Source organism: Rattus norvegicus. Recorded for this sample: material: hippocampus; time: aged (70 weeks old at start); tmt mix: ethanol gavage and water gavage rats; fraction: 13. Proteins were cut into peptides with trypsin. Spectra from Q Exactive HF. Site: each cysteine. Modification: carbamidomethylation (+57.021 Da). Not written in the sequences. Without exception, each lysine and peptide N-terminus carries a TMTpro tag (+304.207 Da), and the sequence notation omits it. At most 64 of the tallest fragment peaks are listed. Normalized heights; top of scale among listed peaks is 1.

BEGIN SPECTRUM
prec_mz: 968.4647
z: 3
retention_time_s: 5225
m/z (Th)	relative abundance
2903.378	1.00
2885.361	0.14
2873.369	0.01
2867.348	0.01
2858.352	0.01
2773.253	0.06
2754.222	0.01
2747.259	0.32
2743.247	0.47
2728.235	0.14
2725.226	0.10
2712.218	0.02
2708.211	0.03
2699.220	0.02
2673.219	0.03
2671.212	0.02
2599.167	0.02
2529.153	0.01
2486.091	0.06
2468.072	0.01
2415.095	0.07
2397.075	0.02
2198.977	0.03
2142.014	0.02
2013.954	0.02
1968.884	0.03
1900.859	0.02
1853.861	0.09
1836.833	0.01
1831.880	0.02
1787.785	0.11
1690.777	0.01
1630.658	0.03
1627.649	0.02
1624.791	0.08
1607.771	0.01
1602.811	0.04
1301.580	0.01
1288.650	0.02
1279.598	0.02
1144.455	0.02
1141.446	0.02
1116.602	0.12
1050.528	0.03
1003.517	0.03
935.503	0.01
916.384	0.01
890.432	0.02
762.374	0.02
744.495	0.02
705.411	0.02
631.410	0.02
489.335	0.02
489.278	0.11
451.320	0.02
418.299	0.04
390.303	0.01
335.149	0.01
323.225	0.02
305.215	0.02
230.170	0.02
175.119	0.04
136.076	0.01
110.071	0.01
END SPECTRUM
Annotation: y1 +R 175.119, y4 +NLS 489.278, y7 +ASD 762.374, y8 +Q 890.432, y9 +L 1003.517, y10 +I 1116.602, y12 +GD 1288.650, y15 +NSL 1602.811, y17 +ND[+21.9819] 1853.861, y18 +D 1968.884, y20 +TE 2198.977, y23 +ASE 2486.091, b1 +L 418.299, b2 +A 489.335, b4 +SE 705.411, b6 +TE 935.503, b7 +D 1050.528, b9 +ND[+21.9819] 1301.580, b14 1787.785, b15 +I 1900.859, b16 +L 2013.954, b17 +Q 2142.014, b20 +ASD 2415.095, b21 +N 2529.153, y17-NH3 1836.833, y23-H2O 2468.072, a1 390.303, p 2903.378, tag ion 305.215
Leading candidate: LASETEDNDNSLGDILQASDNLSR with a sodium ion in place of a proton (+21.982 Da); the site is not settled
Confidence: 90%